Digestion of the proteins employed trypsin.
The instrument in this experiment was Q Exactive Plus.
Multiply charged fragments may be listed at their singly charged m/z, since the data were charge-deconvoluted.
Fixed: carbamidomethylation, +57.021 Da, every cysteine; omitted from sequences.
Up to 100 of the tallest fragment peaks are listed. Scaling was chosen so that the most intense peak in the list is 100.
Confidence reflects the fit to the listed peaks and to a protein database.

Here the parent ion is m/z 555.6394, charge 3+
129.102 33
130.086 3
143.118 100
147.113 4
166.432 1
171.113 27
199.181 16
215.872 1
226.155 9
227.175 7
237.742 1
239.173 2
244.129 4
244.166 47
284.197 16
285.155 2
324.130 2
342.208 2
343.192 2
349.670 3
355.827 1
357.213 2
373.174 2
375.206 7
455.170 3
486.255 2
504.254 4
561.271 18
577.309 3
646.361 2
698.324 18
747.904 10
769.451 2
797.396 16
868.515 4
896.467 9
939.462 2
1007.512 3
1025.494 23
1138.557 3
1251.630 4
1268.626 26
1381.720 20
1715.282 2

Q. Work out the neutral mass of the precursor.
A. 1663.896 Da, calculated as (m/z − 1.00728) × 3.

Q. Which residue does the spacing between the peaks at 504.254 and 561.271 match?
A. The residue mass of glycine (G) is 57.021, which matches the gap of 57.017.

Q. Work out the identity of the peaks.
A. 129.10 -> y1-H2O, 130.09 -> y1-NH3, 143.12 -> a2, 147.11 -> y1, 171.11 -> b2, 199.18 -> internal II-CO, 226.16 -> y2-H2O, 227.18 -> internal II, 244.13 -> internal DK, 244.17 -> y2, 284.20 -> b3, 324.13 -> internal HGE, 349.67 -> y6++, 357.21 -> internal LDK, 373.17 -> internal DKE, 375.21 -> y3, 455.17 -> internal HGEM, 486.26 -> internal LDKE, 504.25 -> y4, 561.27 -> y5, 577.31 -> y10++, 698.32 -> y6, 747.90 -> y13++, 769.45 -> b7, 797.40 -> y7, 868.52 -> b8, 896.47 -> y8, 1007.51 -> y9-H2O, 1268.63 -> y11, 1381.72 -> y12

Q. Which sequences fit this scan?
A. GIILDKEVVHGEMPK
Assignment confidence: almost certain, 99%

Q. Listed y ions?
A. y1, y2, y3, y4, y5, y6, y7, y8, y10, y11, y12 and y13.

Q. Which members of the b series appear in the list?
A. b2, b3, b7 and b8.